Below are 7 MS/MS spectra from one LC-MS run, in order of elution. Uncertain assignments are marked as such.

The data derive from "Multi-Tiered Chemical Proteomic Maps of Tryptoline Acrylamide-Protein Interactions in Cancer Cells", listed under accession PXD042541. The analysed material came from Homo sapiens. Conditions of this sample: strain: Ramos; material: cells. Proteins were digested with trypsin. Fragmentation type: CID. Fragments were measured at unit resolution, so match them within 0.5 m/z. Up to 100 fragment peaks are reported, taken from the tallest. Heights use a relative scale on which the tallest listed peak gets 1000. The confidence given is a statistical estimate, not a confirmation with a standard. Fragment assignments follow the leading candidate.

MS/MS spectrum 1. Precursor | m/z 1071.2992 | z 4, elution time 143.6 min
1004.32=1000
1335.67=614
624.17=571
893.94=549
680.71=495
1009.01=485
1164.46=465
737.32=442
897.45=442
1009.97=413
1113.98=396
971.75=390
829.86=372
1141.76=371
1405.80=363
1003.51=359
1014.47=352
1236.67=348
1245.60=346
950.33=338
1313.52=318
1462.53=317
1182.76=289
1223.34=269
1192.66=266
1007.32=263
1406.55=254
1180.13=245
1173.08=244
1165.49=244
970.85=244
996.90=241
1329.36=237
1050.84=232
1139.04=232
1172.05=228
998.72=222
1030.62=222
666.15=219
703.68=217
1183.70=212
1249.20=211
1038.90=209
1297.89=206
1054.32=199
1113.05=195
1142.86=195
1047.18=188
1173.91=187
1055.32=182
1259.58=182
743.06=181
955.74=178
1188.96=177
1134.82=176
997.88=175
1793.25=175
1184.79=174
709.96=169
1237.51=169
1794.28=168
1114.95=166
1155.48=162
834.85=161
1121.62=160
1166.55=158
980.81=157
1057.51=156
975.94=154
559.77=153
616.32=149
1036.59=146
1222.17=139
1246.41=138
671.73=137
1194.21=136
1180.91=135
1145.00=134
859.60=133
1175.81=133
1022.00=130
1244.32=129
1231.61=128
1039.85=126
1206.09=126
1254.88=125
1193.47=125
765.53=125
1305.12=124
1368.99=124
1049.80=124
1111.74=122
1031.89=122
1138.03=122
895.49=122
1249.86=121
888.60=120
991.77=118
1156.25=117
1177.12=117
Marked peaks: 616.32 -> y_6, 1141.76 -> y_11, 1004.32 -> y_19²⁺, 1194.21 -> y_32³⁺, 559.77 -> b_7²⁺, 624.17 -> b_8²⁺ +E, 680.71 -> b_9²⁺ +I, 737.32 -> b_10²⁺ +L, 829.86 -> b_12²⁺ +GQ, 893.94 -> b_13²⁺ +Q, 1245.60 -> b_19²⁺, 1313.52 -> b_33³⁺, 1236.67 -> b_19-H2O²⁺ or y_12-H2O, 1142.86 -> y_11 iso1
Candidate sequences:
* [TMTpro]-GILDYN[Deamidated]HEILGQQINDFTLPDVNLIGEHSDAAELGR | 0.35
* [TMTpro]-GILDYNHEILGQQINDFTLPDVN[Deamidated]LIGEHSDAAELGR | 0.30
* [TMTpro]-GILDYNHEILGQ[Deamidated]QINDFTLPDVNLIGEHSDAAELGR | 0.10
* [TMTpro]-GILDYNHEILGQQIN[Deamidated]DFTLPDVNLIGEHSDAAELGR | 0.05
* none of these | 0.20
Precursor neutral mass: 4281.168 Da

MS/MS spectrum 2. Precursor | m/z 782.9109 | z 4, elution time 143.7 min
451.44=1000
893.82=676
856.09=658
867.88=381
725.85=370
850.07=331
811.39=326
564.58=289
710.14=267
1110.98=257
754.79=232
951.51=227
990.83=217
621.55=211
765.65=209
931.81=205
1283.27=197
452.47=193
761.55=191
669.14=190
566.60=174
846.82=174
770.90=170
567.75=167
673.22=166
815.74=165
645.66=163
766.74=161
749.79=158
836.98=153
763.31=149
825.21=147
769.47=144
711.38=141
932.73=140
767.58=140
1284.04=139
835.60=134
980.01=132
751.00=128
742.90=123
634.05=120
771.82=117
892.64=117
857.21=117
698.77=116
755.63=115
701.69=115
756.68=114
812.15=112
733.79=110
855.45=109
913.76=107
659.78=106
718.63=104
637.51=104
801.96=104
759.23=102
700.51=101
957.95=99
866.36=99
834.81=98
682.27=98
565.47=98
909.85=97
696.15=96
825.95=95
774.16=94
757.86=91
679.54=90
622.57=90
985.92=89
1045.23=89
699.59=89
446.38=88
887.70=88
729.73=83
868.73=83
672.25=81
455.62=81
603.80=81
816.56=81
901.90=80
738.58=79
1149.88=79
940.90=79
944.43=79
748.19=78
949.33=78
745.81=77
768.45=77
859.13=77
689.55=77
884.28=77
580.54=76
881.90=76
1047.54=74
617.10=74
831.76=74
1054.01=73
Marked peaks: 451.44 -> y_1 +K[TMTpro], 564.58 -> y_2 +L, 621.55 -> y_3 +G, 990.83 -> y_15²⁺, 1047.54 -> y_16²⁺ +L, 1149.88 -> b_7, 811.39 -> b_12²⁺, 867.88 -> b_13²⁺ +I, 1054.01 -> b_16²⁺ +EDQ[Deamidated], 1283.27 -> b_20²⁺, 452.47 -> y_1 iso1, 565.47 -> y_2 iso1, 622.57 -> y_3 iso1
Candidate sequences:
* [TMTpro]-WNTDNTLGTEIAIEDQ[Deamidated]IC[Carbamidomethyl]QGLK[TMTpro] | 0.40
* [TMTpro]-WNTDN[Deamidated]TLGTEIAIEDQIC[Carbamidomethyl]QGLK[TMTpro] | 0.15
* [TMTpro]-WNTDNTLGTEIAIEDQIC[Carbamidomethyl]QGLK[TMTpro] via the M+1 peak | 0.15
* [TMTpro]-WN[Deamidated]TDNTLGTEIAIEDQIC[Carbamidomethyl]QGLK[TMTpro] | 0.15
Precursor neutral mass: 3127.614 Da

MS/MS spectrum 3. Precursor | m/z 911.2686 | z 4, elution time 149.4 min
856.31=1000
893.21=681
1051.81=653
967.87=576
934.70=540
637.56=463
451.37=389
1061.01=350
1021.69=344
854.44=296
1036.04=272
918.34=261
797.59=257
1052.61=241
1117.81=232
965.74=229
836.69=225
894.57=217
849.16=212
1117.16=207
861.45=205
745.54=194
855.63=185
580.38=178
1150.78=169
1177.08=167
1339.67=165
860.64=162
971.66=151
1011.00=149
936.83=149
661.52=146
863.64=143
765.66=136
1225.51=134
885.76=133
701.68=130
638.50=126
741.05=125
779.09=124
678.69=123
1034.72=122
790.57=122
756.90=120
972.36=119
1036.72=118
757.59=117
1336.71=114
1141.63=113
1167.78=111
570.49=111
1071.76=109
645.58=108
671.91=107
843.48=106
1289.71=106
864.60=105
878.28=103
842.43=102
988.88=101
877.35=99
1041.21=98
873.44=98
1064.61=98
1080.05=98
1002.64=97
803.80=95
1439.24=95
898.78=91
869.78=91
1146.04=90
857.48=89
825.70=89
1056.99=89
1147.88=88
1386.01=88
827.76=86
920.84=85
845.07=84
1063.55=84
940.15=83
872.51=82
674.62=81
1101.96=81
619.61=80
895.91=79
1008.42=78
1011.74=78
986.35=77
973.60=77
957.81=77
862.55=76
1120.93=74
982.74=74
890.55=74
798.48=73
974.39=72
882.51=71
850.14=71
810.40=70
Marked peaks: 451.37 -> y_1 +K[TMTpro], 580.38 -> y_2 +E, 637.56 -> y_3 +G, 765.66 -> y_4 +Q, 836.69 -> y_5 +A, 965.74 -> y_6 +E, 1064.61 -> y_7 +V, 741.05 -> b_8²⁺, 797.59 -> b_9²⁺ +I, 918.34 -> b_11²⁺ +LQ, 967.87 -> b_12²⁺ +V, 1061.01 -> b_14²⁺ +SV, 1167.78 -> b_16²⁺ +LT, 1225.51 -> b_17²⁺ +D, 1439.24 -> b_21²⁺, 1051.81 -> b_14-H2O²⁺, 854.44 -> b_10²⁺ or y_13²⁺, 1289.71 -> b_18²⁺ or y_9-H2O, 638.50 -> y_3 iso1
Candidate sequences:
* [TMTpro]-LEGDK[TMTpro]ESLILQVSVLTDQVEAQGEK[TMTpro] via the M+1 peak | 0.90
Cleavages seen: 14 of 24; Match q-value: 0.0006; Precursor neutral mass: 3641.045 Da (M+1 peak)

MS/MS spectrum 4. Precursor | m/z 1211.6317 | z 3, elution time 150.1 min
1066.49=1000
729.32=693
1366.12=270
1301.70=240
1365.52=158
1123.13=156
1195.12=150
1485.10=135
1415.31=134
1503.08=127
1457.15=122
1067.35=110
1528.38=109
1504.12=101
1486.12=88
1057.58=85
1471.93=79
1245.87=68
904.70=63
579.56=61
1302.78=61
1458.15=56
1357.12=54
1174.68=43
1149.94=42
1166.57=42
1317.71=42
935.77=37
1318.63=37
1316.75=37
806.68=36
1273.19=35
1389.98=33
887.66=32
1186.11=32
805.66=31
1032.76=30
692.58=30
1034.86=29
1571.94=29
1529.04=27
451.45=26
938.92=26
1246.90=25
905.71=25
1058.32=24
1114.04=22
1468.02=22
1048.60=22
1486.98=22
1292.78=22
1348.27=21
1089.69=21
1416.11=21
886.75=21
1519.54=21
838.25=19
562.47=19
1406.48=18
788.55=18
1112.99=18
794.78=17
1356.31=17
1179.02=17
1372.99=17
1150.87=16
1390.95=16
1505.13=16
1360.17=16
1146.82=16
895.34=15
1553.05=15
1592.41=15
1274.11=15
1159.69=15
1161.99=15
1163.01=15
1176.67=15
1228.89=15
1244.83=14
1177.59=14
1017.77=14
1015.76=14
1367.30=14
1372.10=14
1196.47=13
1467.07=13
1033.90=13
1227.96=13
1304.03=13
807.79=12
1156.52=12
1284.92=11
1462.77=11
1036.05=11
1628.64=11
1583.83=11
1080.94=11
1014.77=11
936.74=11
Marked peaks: 451.45 -> y_1 +K[TMTpro], 806.68 -> y_4 +NIQ, 935.77 -> y_5 +E, 1034.86 -> y_6 +V, 1149.94 -> y_7 +D, 1457.15 -> y_10 +PPL, 729.32 -> y_10²⁺, 938.92 -> y_14²⁺, 1066.49 -> y_17²⁺ +PGT, 1166.57 -> y_19²⁺ +SL, 1365.52 -> y_24²⁺, 805.66 -> b_7, 904.70 -> b_8 +V, 1032.76 -> b_9 +Q, 1089.69 -> b_10 +G, 1245.87 -> b_12 +GV, 1389.98 -> b_14 +GS, 1503.08 -> b_15 +L, 886.75 -> b_8-H2O, 887.66 -> b_8-NH3, 1485.10 -> b_15-H2O, 807.79 -> y_4 iso1, 905.71 -> b_8 iso1, 936.74 -> y_5 iso1, 1033.90 -> b_9 iso1, 1036.05 -> y_6 iso1, 1150.87 -> y_7 iso1, 1246.90 -> b_12 iso1, 1390.95 -> b_14 iso1, 1458.15 -> y_10 iso1, 1486.12 -> b_15-H2O iso1, 1504.12 -> b_15 iso1
Candidate sequences:
* DYVNSLLVQGGVGSLPGTSNSMPPLDVENIQK[TMTpro] | 0.99
Mass error: +0.1 ppm; Cleavages seen: 15 of 31; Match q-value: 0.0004; Precursor neutral mass: 3631.873 Da

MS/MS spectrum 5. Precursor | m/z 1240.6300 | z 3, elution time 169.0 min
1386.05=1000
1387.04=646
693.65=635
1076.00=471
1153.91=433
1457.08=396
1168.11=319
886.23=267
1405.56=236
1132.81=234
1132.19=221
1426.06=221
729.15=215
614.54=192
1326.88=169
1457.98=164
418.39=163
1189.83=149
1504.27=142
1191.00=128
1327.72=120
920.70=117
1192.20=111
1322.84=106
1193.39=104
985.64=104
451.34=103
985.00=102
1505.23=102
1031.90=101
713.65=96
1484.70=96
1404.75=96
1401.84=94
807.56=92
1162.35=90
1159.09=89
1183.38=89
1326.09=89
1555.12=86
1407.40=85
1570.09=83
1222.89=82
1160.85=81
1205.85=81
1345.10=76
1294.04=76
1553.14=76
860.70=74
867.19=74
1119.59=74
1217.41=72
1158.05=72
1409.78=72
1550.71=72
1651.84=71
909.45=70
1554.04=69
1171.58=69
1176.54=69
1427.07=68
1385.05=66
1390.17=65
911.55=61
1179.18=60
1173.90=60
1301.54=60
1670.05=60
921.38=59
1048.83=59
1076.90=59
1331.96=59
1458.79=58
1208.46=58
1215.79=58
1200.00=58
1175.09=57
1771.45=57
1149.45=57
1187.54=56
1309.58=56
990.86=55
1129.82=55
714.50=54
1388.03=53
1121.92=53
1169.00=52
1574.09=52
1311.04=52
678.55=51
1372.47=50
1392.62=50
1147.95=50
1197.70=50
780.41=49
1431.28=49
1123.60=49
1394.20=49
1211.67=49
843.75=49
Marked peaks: 451.34 -> y_1 +K[TMTpro], 614.54 -> y_2 +Y, 713.65 -> y_3 +V, 860.70 -> y_4 +F, 1031.90 -> y_6 +GN, 1160.85 -> y_7 +E, 1386.05 -> y_9 +PQ, 693.65 -> y_9²⁺, 729.15 -> y_10²⁺ +A, 1570.09 -> y_11 +L, 867.19 -> y_12²⁺ +Y, 1147.95 -> y_17²⁺, 418.39 -> b_1 +[TMTpro]-L, 678.55 -> b_3 +PY, 807.56 -> b_4 +E, 920.70 -> b_5 +L, 1048.83 -> b_6 +Q, 1326.88 -> b_8 +DY, 1426.06 -> b_9 +V, 1555.12 -> b_10 +E, 1670.05 -> b_11 +D, 886.23 -> b_12²⁺ +T, 1076.00 -> b_15²⁺ +SEY, 1132.19 -> b_16²⁺ +L, 843.75 -> y_4-NH3, 1457.08 -> y_10 or y_22²⁺, 714.50 -> y_3 iso1, 1327.72 -> b_8 iso1, 1387.04 -> y_9 iso1, 1427.07 -> b_9 iso1
Candidate sequences:
* [TMTpro]-LPYELQDYVEDTSEYLAPQEGNFVYK[TMTpro] via the M+1 peak | 0.90
* [TMTpro]-LPYELQDYVEDTSEYLAPQ[Deamidated]EGNFVYK[TMTpro] | 0.05
Cleavages seen: 20 of 25; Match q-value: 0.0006; Precursor neutral mass: 3718.868 Da (M+1 peak)

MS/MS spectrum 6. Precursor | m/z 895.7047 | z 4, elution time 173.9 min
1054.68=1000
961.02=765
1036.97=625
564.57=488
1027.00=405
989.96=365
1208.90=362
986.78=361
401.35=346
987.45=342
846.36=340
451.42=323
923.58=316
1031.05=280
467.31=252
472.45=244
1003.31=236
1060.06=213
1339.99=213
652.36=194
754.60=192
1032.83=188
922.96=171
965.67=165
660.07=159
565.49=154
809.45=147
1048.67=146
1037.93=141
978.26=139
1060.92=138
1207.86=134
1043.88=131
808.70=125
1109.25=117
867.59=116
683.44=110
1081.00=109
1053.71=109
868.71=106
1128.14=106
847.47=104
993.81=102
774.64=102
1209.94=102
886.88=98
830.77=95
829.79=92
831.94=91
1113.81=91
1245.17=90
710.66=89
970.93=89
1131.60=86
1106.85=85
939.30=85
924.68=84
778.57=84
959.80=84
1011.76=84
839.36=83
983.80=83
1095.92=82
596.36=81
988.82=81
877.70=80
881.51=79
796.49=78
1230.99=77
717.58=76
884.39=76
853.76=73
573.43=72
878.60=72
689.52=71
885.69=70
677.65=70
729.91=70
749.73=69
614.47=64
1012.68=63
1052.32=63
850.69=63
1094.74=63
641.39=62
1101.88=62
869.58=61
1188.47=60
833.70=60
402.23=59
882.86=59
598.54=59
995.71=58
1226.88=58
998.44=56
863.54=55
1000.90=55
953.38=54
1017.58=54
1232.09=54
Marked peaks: 401.35 -> y_3 +PER, 472.45 -> y_4 +A, 573.43 -> y_5 +T, 1081.00 -> y_19²⁺, 1339.99 -> y_24²⁺, 717.58 -> b_4, 451.42 -> b_6²⁺ +IA, 939.30 -> b_16²⁺, 1003.31 -> b_17²⁺ +Q, 402.23 -> y_3 iso1
Candidate sequences:
* [TMTpro]-VEAIIASMQATGAEEAQLQEIEEM[Oxidation]ITAPER via the M+1 peak | 0.40
* [TMTpro]-VEAIIASMQATGAEEAQ[Deamidated]LQEIEEM[Oxidation]ITAPER | 0.10
* [TMTpro]-EILDAMNRDC[Carbamidomethyl]GIPLSHLQVDGGMTSNK[TMTpro] | 0.10
* [TMTpro]-VEAIIASMQ[Deamidated]ATGAEEAQLQEIEEM[Oxidation]ITAPER | 0.05
* none of these | 0.35
Precursor neutral mass: 3578.790 Da (M+1 peak)

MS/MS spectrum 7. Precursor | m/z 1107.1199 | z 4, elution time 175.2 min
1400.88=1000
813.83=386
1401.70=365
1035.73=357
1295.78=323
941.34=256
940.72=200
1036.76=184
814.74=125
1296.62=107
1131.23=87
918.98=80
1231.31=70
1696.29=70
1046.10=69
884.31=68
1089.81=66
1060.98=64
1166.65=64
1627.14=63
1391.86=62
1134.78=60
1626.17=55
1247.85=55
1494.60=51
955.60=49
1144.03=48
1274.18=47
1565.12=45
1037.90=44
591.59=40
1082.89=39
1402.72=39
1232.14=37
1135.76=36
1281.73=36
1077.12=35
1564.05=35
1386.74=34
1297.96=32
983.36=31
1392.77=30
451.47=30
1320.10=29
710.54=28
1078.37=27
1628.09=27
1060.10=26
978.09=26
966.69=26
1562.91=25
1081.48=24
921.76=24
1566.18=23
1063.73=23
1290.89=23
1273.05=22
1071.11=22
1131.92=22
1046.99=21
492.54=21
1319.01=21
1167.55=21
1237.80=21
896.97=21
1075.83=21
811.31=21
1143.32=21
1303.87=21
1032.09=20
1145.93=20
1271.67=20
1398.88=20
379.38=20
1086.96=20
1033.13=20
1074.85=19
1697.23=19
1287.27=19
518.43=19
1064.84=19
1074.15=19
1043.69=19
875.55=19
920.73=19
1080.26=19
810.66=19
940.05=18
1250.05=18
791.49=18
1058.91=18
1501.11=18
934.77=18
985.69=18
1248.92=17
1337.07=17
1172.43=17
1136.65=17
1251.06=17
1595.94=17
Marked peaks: 1035.73 -> y_8, 1134.78 -> y_9 +V, 1247.85 -> y_10 +L, 1319.01 -> y_11 +A, 1626.17 -> y_14 +PPL, 813.83 -> y_14²⁺, 983.36 -> y_17²⁺ +EPL, 940.72 -> b_11²⁺, 1295.78 -> b_17²⁺, 1400.88 -> b_19²⁺ +PL, 1696.29 -> b_25²⁺, 1036.76 -> y_8 iso1, 1135.76 -> y_9 iso1, 1248.92 -> y_10 iso1, 1627.14 -> y_14 iso1
Candidate sequences:
* [TMTpro]-IPSDLLDK[TMTpro]EFLPILQ[Deamidated]EEPLPPLALVPFTEEEQR | 0.60
* [TMTpro]-IPSDLLDK[TMTpro]EFLPILQEEPLPPLALVPFTEEEQR via the M+1 peak | 0.25
* none of these | 0.15
Precursor neutral mass: 4424.450 Da